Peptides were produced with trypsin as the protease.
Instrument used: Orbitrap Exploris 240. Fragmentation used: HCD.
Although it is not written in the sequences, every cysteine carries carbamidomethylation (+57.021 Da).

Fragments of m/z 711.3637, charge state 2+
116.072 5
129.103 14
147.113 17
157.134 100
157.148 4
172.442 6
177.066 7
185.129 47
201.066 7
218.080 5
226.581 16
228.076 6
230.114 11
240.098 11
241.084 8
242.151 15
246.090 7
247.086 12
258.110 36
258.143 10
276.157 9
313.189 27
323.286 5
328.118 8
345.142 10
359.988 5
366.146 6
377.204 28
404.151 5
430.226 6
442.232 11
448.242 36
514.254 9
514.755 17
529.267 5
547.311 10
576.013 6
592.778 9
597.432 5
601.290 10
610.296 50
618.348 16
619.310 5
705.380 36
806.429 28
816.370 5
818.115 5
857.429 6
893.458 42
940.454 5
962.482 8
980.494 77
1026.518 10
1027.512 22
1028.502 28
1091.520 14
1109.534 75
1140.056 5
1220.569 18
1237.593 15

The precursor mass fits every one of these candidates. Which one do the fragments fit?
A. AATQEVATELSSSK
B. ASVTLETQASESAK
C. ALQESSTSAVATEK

C: ALQESSTSAVATEK. Compare the matched b and y ions: 1 for A, 2 for B and 17 for C.

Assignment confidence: 99%
Matched peaks: 157.134 a2 | 980.494 y10 | 1109.534 y11 | 610.296 y12-H2O^2+ | 185.129 b2 | 893.458 y9 | 258.110 int. QE | 448.242 y4 | 705.380 y7 | 806.429 y8 | 377.204 y3 | 1028.502 b11-NH3 | 313.189 b3 | 1027.512 b11-H2O | 1220.569 y12-NH3 | 147.113 y1 | 618.348 y6 | 1237.593 y12 | 242.151 int. LQ | 1091.520 y11-H2O | 129.103 y1-H2O | 240.098 int. QE-H2O | 442.232 b4 | 230.114 int. QE-CO | 345.142 int. QES | 547.311 y5 | 258.143 y2-H2O | 276.157 y2 | 962.482 y10-H2O | 430.226 y4-H2O | 619.310 y12^2+ | 529.267 b5